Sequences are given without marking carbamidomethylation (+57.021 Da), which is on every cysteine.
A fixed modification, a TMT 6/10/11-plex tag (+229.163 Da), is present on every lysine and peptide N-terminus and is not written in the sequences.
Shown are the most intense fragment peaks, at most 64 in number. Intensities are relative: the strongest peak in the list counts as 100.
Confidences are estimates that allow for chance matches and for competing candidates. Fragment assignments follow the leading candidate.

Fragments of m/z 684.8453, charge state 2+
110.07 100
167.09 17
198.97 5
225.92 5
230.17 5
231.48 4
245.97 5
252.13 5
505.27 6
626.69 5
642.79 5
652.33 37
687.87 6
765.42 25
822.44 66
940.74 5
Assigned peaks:
110.07  imm H
230.17  tag ion
505.27  b3
652.33  b4
765.42  b5
822.44  b6
Likeliest peptide: SMGFIGHYLD
Confidence in the match: 60%

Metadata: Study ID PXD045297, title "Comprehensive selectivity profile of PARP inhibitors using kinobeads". Sample origin: Homo sapiens. Sample details: material: lysate mix of HEK293, K-562, HepG2 cells and placenta; method: kinobeads pull-down, TMT labelled. The digestion used trypsin.